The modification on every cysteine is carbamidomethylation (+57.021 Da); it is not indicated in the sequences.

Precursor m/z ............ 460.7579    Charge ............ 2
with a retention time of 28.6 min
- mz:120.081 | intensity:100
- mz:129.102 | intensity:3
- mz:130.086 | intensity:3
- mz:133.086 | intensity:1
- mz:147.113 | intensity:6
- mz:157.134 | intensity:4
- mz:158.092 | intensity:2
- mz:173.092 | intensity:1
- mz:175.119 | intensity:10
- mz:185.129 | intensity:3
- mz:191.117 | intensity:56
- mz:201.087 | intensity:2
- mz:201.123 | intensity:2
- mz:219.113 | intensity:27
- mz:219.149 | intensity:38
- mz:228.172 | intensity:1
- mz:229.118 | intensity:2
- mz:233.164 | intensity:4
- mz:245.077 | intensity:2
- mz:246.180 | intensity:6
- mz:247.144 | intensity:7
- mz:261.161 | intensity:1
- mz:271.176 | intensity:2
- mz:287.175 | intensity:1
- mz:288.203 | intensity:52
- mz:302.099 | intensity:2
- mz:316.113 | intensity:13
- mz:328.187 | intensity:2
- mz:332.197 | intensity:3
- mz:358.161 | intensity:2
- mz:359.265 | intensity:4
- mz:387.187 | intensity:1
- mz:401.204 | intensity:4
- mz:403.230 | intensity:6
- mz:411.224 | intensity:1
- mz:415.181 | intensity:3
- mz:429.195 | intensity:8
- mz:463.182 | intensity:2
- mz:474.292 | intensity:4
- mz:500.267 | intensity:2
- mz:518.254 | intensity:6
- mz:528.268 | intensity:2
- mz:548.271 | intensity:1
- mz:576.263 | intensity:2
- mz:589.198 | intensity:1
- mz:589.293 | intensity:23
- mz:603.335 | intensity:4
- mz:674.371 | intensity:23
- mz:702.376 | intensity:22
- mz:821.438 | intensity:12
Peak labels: 120.081 = imm(F) | 129.102 = y1-18 | 130.086 = y1-17 | 147.113 = y1 | 173.092 = int(AE-28) | 201.087 = int(AE) | 201.123 = int(DL-28) | 219.149 = a2 | 228.172 = y2-18 | 229.118 = int(DL) | 245.077 = int(ED) | 246.180 = y2 | 247.144 = b2 | 316.113 = int(AED) | 328.187 = int(DLV) | 358.161 = int(EDL) | 359.265 = y3 | 411.224 = y7^2 | 429.195 = int(AEDL) | 463.182 = int(FAED) | 474.292 = y4 | 603.335 = y5 | 674.371 = y6 | 821.438 = y7
Interpretation: VFAEDLVK [0.99]
Modifications: none
Precursor error: -0.3 ppm
Intensity explained: 51%
Backbone bonds with an ion: 7 of 7
Protein match: Coagulation factor IX (f9a, A0A1S3STQ4)
Position in protein: 364-371
Order taken from the database: none
Likely co-fragmented peptide: AFLADDIR, 2+, precursor 460.74. Ions: 175.119 = y1 | 219.113 = b2 | 288.203 = y2 | 332.197 = b3 | 403.230 = y3 | 518.254 = y4 | 589.293 = y5 | 702.376 = y6

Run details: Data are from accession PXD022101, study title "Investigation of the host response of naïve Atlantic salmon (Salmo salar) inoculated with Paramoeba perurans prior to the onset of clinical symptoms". In terms of species, the sample is from Salmo salar. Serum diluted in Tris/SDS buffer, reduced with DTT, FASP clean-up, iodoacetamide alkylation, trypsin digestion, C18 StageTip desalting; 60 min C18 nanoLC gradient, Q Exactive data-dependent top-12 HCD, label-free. The sample: material: blood serum. The protease here was trypsin. Mass spectrometer Q Exactive, fragmentation HCD.